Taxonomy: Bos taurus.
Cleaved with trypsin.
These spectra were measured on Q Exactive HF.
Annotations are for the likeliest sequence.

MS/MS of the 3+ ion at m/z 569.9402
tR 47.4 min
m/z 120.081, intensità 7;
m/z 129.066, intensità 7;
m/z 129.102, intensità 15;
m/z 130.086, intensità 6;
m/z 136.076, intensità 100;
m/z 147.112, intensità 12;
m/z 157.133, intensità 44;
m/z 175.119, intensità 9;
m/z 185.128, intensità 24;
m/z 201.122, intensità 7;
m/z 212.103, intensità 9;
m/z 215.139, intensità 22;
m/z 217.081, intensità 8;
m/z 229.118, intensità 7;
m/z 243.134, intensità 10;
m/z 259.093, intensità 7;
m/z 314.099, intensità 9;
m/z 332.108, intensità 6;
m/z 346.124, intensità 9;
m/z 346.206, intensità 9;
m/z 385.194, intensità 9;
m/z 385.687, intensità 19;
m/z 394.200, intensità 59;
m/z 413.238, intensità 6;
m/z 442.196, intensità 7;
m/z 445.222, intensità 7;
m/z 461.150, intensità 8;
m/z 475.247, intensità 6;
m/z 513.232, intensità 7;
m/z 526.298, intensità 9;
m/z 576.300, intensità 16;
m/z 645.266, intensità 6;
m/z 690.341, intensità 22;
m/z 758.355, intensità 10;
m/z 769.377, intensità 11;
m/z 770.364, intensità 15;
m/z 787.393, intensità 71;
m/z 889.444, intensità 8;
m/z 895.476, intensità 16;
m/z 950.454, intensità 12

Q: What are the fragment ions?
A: y1-H2O at 129.10, y1-NH3 at 130.09, imm. Y at 136.08, y1 at 147.11, a2 at 157.13, b2 at 185.13, LD-CO internal at 201.12, PN internal at 212.10, SE internal at 217.08, LD internal at 229.12, EE internal at 259.09, DSE-H2O internal at 314.10, DSE internal at 332.11, SEE internal at 346.12, y3 at 346.21, y7-H2O++ at 385.19, y7-NH3++ at 385.69, y7++ at 394.20, b4 at 413.24, PNTE internal at 442.20, DSEE internal at 461.15, y4 at 475.25, PNTEA internal at 513.23, y5 at 576.30, y6 at 690.34, b7 at 758.36, y7-H2O at 769.38, y7-NH3 at 770.36, y7 at 787.39, y8 at 950.45

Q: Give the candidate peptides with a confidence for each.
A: ALLDSEEYPNTEAQK
Confidence: 99%
Alternatives: n/a